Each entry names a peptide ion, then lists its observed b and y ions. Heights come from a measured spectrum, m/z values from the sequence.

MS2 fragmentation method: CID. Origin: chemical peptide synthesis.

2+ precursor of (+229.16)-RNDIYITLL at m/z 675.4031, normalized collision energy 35
245.186 [0.020] (y2)
346.234 [0.020] (y3)
364.716 [0.020] (b4++)
386.271 [0.020] (b1)
446.248 [0.180] (b5++)
459.318 [0.020] (y4)
500.314 [0.030] (b2)
502.790 [0.370] (b6++)
553.314 [0.850] (b7++)
609.856 [1.000] (b8++)
615.341 [0.260] (b3)
622.381 [0.020] (y5)
728.425 [0.060] (b4)
735.465 [0.010] (y6)
891.489 [0.070] (b5)
1004.573 [0.140] (b6)
1105.620 [0.090] (b7)

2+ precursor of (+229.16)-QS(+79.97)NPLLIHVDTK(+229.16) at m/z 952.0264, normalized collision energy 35
358.229 [0.160] (b1)
376.276 [0.250] (y1)
477.323 [0.840] (y2)
525.227 [0.050] (b2)
592.350 [0.240] (y3)
606.821 [0.020] (b8++)
632.895 [0.040] (y9++)
639.270 [0.090] (b3)
656.355 [0.030] (b9++)
689.916 [0.050] (y10++)
691.419 [0.240] (y4)
713.868 [0.010] (b10++)
736.323 [0.080] (b4)
764.392 [0.400] (b11++)
773.416 [0.040] (y11++)
828.478 [1.000] (y5)
849.407 [0.340] (b5)
941.562 [0.190] (y6)
962.491 [0.130] (b6)
1054.646 [0.180] (y7)
1075.575 [0.480] (b7)
1167.730 [0.040] (y8)
1212.634 [0.140] (b8)
1264.783 [0.600] (y9)
1311.702 [0.130] (b9)
1378.826 [0.380] (y10)
1426.729 [0.410] (b10)
1527.777 [0.030] (b11)
1545.824 [0.030] (y11)

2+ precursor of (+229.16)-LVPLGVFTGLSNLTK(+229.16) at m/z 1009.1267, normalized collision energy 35
343.254 [0.370] (b1)
376.276 [0.070] (y1)
442.323 [0.700] (b2)
477.323 [0.110] (y2)
539.375 [0.020] (b3)
590.407 [0.070] (y3)
652.460 [0.100] (b4)
704.450 [0.090] (y4)
709.481 [0.160] (b5)
788.469 [0.050] (y13++)
791.482 [0.230] (y5)
808.549 [0.180] (b6)
838.003 [0.070] (y14++)
904.567 [0.060] (y6)
955.618 [0.100] (b7)
961.588 [0.210] (y7)
1056.666 [0.080] (b8)
1062.636 [0.220] (y8)
1113.687 [0.050] (b9)
1209.704 [0.410] (y9)
1226.771 [0.080] (b10)
1308.772 [0.090] (y10)
1313.803 [0.040] (b11)
1365.794 [0.230] (y11)
1427.846 [0.030] (b12)
1478.878 [0.040] (y12)
1540.930 [0.060] (b13)
1575.931 [1.000] (y13)
1641.978 [0.040] (b14)
1674.999 [0.130] (y14)

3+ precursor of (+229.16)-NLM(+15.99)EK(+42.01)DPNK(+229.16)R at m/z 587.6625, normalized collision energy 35
372.240 [1.000] (y4++)
457.297 [0.010] (b2)
514.806 [0.060] (y6++)
579.327 [0.020] (y7++)
733.375 [0.020] (b4)
793.934 [0.010] (b9++)
1018.508 [0.190] (b6)

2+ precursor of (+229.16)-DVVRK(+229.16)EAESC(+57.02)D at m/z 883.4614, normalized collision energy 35
345.197 [0.070] (b1)
444.266 [0.040] (b2)
528.850 [0.050] (b5++)
543.334 [0.030] (b3)
593.371 [0.290] (b6++)
612.298 [0.020] (y8++)
628.890 [0.080] (b7++)
661.832 [0.040] (y9++)
693.411 [0.510] (b8++)
699.435 [0.040] (b4)
710.230 [0.010] (y6)
711.366 [1.000] (y10++)
736.927 [0.060] (b9++)
816.943 [0.210] (b10++)
1056.693 [0.010] (b5)
1067.488 [0.050] (y7)
1185.736 [0.020] (b6)
1223.589 [0.020] (y8)
1256.773 [0.010] (b7)
1322.657 [0.010] (y9)
1385.815 [0.020] (b8)
1421.726 [0.050] (y10)

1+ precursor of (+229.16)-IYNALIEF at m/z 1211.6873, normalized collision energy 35
343.254 [0.020] (b1)
506.318 [0.080] (b2)
592.334 [0.030] (y5)
620.361 [0.230] (b3)
691.398 [0.470] (b4)
804.482 [1.000] (b5)
917.566 [0.960] (b6)
1046.608 [0.890] (b7)

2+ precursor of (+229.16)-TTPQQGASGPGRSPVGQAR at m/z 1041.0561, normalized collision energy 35
331.218 [0.067] (b1)
431.236 [0.100] (y4)
432.266 [0.367] (b2)
529.318 [0.033] (b3)
530.305 [0.033] (y5)
584.813 [0.033] (y12++)
627.357 [0.400] (y6)
657.377 [0.167] (b4)
684.365 [0.100] (b12++)
712.871 [0.067] (y15++)
714.389 [0.467] (y7)
776.901 [0.067] (y16++)
785.435 [0.200] (b5)
825.942 [0.633] (b15++)
842.457 [0.167] (b6)
854.452 [0.067] (b16++)
870.490 [0.067] (y8)
875.951 [0.233] (y18++)
913.494 [0.300] (b7)
918.482 [0.400] (b17++)
927.512 [0.067] (y9)
954.000 [0.567] (b18++)
1000.526 [0.467] (b8)
1024.565 [1.000] (y10)
1057.548 [0.133] (b9)
1081.586 [0.100] (y11)
1168.618 [0.033] (y12)
1211.622 [0.067] (b11)
1239.655 [0.033] (y13)
1296.677 [0.100] (y14)
1367.723 [0.300] (b12)
1424.735 [0.033] (y15)
1454.755 [0.167] (b13)
1551.808 [0.033] (b14)
1649.847 [0.067] (y17)
1650.876 [0.100] (b15)
1707.898 [0.033] (b16)
1835.956 [0.067] (b17)
1906.993 [0.267] (b18)

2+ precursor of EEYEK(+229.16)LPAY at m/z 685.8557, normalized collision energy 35
253.118 [0.030] (y2)
259.092 [0.010] (b2)
350.171 [0.680] (y3)
410.760 [0.020] (y5++)
454.732 [0.010] (b5++)
463.255 [0.110] (y4)
511.274 [0.090] (b6++)
551.198 [0.070] (b4)
556.813 [0.100] (y7++)
559.800 [0.100] (b7++)
595.319 [0.500] (b8++)
621.334 [0.020] (y8++)
820.513 [0.060] (y5)
908.456 [0.110] (b5)
949.556 [0.030] (y6)
1021.540 [1.000] (b6)
1112.619 [0.020] (y7)

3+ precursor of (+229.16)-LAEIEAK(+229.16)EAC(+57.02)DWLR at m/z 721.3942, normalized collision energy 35
343.254 [0.040] (b1)
414.291 [0.030] (b2)
474.282 [0.320] (y3)
475.213 [0.090] (y7++)
543.334 [0.090] (b3)
589.309 [0.010] (y4)
607.381 [0.070] (b7++)
653.842 [0.020] (y8++)
656.418 [0.040] (b4)
671.903 [0.150] (b8++)
689.361 [0.210] (y9++)
707.421 [0.040] (b9++)
749.340 [0.010] (y5)
753.882 [0.020] (y10++)
785.461 [0.080] (b5)
787.437 [0.040] (b10++)
810.424 [0.110] (y11++)
820.377 [0.060] (y6)
844.950 [1.000] (b11++)
856.498 [0.020] (b6)
874.946 [0.050] (y12++)
910.464 [0.160] (y13++)
937.990 [0.100] (b12++)
949.420 [0.020] (y7)
994.532 [0.100] (b13++)

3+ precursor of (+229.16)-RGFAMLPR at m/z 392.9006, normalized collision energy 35
175.119 [0.328] (y1)
193.639 [0.090] (b1++)
222.150 [0.090] (b2++)
258.652 [0.030] (y4++)
272.172 [0.388] (y2)
294.170 [0.015] (y5++)
295.684 [0.075] (b3++)
331.203 [0.209] (b4++)
367.705 [0.045] (y6++)
385.256 [0.358] (y3)
386.271 [0.075] (b1)
396.723 [0.284] (b5++)
453.265 [1.000] (b6++)
501.791 [0.134] (b7++)
516.296 [0.567] (y4)
587.333 [0.209] (y5)
590.361 [0.030] (b3)
661.398 [0.060] (b4)
734.402 [0.045] (y6)
791.423 [0.060] (y7)
792.439 [0.179] (b5)
905.523 [0.045] (b6)

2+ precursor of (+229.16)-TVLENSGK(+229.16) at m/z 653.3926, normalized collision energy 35
331.218 [0.360] (b1)
376.276 [0.440] (y1)
430.286 [0.570] (b2)
433.297 [0.360] (y2)
438.753 [0.020] (y6++)
488.287 [0.060] (y7++)
520.329 [0.260] (y3)
543.370 [0.610] (b3)
634.372 [0.830] (y4)
672.413 [0.700] (b4)
763.415 [0.520] (y5)
786.456 [0.180] (b5)
873.488 [0.260] (b6)
876.499 [1.000] (y6)
930.509 [0.180] (b7)
975.567 [0.780] (y7)

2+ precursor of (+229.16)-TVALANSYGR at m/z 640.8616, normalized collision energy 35
232.140 [0.020] (y2)
331.218 [0.590] (b1)
390.704 [0.040] (y7++)
395.204 [0.080] (y3)
430.286 [0.440] (b2)
482.236 [0.300] (y4)
501.323 [0.640] (b3)
596.279 [0.220] (y5)
614.407 [0.840] (b4)
667.316 [0.510] (y6)
685.445 [0.520] (b5)
780.400 [0.490] (y7)
799.488 [0.430] (b6)
851.437 [1.000] (y8)
886.520 [0.420] (b7)
950.505 [0.930] (y9)
1049.583 [0.180] (b8)
1106.604 [0.330] (b9)